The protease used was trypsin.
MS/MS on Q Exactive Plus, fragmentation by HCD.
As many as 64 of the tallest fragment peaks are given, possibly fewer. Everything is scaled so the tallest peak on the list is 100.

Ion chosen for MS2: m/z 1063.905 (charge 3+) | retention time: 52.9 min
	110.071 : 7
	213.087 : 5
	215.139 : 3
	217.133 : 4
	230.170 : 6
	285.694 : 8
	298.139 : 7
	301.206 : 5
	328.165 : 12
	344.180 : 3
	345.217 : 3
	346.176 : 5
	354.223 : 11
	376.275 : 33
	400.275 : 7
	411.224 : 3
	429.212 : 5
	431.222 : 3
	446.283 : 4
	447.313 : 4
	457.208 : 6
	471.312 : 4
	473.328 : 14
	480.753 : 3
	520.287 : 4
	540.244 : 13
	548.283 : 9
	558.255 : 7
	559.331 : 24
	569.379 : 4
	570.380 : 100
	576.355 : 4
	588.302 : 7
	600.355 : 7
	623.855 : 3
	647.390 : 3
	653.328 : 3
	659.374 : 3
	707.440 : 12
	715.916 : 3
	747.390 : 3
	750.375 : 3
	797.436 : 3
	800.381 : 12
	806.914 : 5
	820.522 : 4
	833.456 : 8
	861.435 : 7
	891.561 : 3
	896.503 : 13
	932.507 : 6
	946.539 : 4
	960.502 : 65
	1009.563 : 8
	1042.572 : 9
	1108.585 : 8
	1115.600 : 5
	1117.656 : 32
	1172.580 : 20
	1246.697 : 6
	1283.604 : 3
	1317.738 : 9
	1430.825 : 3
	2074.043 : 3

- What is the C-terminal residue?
  Lysine [K].

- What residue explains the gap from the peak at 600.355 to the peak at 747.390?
  Gap 147.035: methionine (M) with oxidation, residue mass 147.035.

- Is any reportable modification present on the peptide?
  Yes. What should be reported: a TMT 6/10/11-plex tag on the N-terminus, oxidation on M5 and a TMT 6/10/11-plex tag on K26.

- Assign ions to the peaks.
  y1 +K[+229.1629] = 376.275, y2 +P = 473.328, y3 +P = 570.380, y3^2 = 285.694, y4 +H = 707.440, y4^2 = 354.223, y5 +L = 820.522, y6 +A = 891.561, y6^2 = 446.283, y8 +PE = 1117.656, y8^2 = 559.331, y9 +E = 1246.697, y9^2 = 623.855, y10 +A = 1317.738, y10^2 = 659.374, y11 +L = 1430.825, y11^2 = 715.916, y16^2 = 1009.563, y18^2 +PD = 1115.600, b1 +[+229.1629]-A = 301.206, b2 +V = 400.275, b3 +A = 471.312, b4 +E = 600.355, b5 +M[+15.9949] = 747.390, b7 +GG = 861.435, b8 +V = 960.502, b10 +PD = 1172.580, b7-CH4SO = 797.436, b8-CH4SO = 896.503, b10-CH4SO = 1108.585, a8 = 932.507, parent-CH4SO^3 = 1042.572, internal-PD = 213.087, internal-TL = 215.139, internal-AEP = 298.139, internal-PFT-H2O = 328.165, internal-TLE = 344.180, internal-PFT = 346.176, internal-LAEP = 411.224, internal-PDPF = 457.208, internal-PEALH = 548.283, internal-PDPFT = 558.255, internal-PFTLE = 588.302, imm H = 110.071, whole tag = 230.170

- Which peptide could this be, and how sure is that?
  [+229.1629]-AVAEM[+15.9949]GGVPDPFTLELAEPEALHPPK[+229.1629]
How sure: very strong, 99%

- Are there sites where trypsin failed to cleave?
  No, none.